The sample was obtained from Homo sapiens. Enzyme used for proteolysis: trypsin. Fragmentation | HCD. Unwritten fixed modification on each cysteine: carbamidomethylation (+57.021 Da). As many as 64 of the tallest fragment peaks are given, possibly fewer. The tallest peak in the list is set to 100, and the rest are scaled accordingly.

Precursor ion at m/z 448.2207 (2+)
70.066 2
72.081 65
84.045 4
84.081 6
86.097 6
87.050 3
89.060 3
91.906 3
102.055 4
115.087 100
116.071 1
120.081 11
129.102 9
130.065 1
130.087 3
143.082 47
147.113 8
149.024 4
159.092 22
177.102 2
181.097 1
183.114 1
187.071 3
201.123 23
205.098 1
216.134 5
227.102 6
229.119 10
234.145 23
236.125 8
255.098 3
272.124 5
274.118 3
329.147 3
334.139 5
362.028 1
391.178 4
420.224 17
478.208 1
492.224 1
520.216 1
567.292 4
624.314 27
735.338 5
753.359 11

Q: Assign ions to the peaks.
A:
| m/z | ion |
|---|---|
| 147.113 | y1 +K |
| 234.145 | y2 +S |
| 420.224 | y3 +W |
| 567.292 | y4 +F |
| 624.314 | y5 +G |
| 753.359 | y6 +E |
| 143.082 | b1 +(+43.01)-V |
| 272.124 | b2 +E |
| 329.147 | b3 +G |
| 129.102 | y1-H2O |
| 130.087 | y1-NH3 |
| 216.134 | y2-H2O |
| 115.087 | a1 |
| 177.102 | internal GF-CO |
| 187.071 | internal EG |
| 205.098 | internal GF |
| 274.118 | internal WS |
| 334.139 | internal EGF |
| 391.178 | internal GFW |
| 478.208 | internal GFWS |
| 520.216 | internal EGFW |
| 72.081 | imm V |
| 84.045 | imm E-H2O |
| 84.081 | imm K-NH3 |
| 102.055 | imm E |
| 120.081 | imm F |
| 159.092 | imm W |

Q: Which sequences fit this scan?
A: (+43.01)-VEGFWSK, 0.99

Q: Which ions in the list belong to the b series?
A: b1, b2 and b3.